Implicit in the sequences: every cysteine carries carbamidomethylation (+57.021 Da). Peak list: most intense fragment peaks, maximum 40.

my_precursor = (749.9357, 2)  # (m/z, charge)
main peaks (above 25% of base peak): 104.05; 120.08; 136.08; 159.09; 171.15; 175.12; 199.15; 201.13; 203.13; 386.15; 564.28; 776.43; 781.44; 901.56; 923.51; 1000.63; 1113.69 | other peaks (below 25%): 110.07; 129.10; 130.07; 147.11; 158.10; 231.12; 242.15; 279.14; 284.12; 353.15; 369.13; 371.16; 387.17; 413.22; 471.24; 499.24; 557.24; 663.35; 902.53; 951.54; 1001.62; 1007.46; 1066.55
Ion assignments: 1000.63: y9, 901.56: y8, 386.15: b3, 175.12: y1, 499.24: b4, 471.24: a4, 369.13: b3-NH3
Possible peptides: {"CPQIVTALTLLNR": "medium"}
Measured neutral mass: 1497.857 Da

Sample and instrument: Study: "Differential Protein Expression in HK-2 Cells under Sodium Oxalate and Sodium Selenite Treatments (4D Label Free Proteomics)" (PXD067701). The sample was taken from Homo sapiens. Experimental condition: strain: HK-2; material: cells. Digested with trypsin. Mass spectrometer: Q Exactive. Fragmentation method: HCD.